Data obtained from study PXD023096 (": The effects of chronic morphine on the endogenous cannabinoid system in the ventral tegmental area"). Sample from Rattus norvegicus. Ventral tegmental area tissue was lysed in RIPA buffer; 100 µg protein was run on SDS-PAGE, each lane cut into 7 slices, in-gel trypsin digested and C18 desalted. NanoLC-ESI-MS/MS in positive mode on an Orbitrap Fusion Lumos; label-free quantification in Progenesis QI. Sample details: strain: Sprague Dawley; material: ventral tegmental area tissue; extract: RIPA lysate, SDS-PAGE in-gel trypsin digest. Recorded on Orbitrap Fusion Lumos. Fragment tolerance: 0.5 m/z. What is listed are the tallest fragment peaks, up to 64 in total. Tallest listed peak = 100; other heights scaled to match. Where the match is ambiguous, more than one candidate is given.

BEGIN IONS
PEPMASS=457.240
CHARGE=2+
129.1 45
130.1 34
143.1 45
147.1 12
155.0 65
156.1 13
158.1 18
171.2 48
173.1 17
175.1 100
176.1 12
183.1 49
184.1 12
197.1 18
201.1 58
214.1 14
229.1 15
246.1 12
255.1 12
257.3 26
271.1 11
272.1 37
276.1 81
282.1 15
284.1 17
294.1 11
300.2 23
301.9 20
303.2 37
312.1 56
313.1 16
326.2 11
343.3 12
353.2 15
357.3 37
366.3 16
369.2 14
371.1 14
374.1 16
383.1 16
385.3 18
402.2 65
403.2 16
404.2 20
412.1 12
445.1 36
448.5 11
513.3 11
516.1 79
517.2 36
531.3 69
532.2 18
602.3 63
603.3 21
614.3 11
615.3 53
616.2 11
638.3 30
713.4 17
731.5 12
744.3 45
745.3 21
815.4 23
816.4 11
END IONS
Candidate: (-17.03)-QAEAEVKR - 0.99
Mods: ammonia loss on the N-terminus
Molecular formula: C38H64N12O14
Theoretical neutral mass: 912.4665 Da
Bond coverage: 6 of 7
Taxon: Rattus norvegicus
Observed mass: 912.465 Da
Stretches of unproven order: Q1-A2
Annotated peaks: y1 (175.1); y2 (303.2); y3 (402.2); y4 (531.3); y5 (602.3); y6 (731.5); y6++ (366.3); b2 (183.1); b3 (312.1); b4 (383.1); y1-NH3 (158.1); y3-NH3 (385.3); y4-H2O (513.3); b3-H2O (294.1); a2 (155.0); a3 (284.1); parent-H2O++ (448.5); y3 iso1 (403.2); y4 iso1 (532.2); y5 iso1 (603.3)